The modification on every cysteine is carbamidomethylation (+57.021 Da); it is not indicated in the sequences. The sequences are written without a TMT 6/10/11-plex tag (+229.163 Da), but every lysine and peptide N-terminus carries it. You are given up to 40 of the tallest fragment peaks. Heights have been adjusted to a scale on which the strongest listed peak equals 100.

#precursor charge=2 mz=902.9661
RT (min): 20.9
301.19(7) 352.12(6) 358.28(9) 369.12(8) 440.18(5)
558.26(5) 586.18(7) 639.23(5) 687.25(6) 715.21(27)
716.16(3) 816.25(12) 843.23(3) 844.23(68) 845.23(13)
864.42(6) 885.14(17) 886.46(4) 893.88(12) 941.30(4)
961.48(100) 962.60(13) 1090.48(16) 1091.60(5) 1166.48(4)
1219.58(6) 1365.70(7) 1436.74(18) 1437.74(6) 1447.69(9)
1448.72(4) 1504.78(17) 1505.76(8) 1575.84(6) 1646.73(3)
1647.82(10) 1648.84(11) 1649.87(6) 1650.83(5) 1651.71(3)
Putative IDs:
- AGPMEEPPQAQAPPR	very strong
Chemical formula: C75[13C]4H126N21[15N]O24S
Monoisotopic mass: 1803.9141 Da
Bond coverage: 9 of 14
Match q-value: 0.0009
Protein's organism: Homo sapiens
Measured neutral mass: 1803.918 Da
Stretches of unproven order: P3-M4, P8-Q9, A10-Q11, P13-R15
Ions assigned:
301.19  b1
352.12  y3-NH3
358.28  b2
369.12  y3
440.18  y4
558.26  a4
586.18  b4
639.23  y6
687.25  a5
715.21  b5
716.16  b5 isotope
816.25  a6
844.23  b6
845.23  b6 isotope
864.42  y8
893.88  precursor-H2O 2+
941.30  b7
961.48  y9
962.60  y9 isotope
1090.48  y10
1091.60  y10 isotope
1166.48  b9
1365.70  b11
1436.74  b12
1437.74  b12 isotope
1447.69  y13
1448.72  y13 isotope
1504.78  y14

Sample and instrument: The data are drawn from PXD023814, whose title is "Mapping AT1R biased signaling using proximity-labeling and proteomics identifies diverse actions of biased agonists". Species: Homo sapiens. Protease for the digest: trypsin. The method of fragmentation was CID. MS2 resolution: low (0.5 m/z tolerance).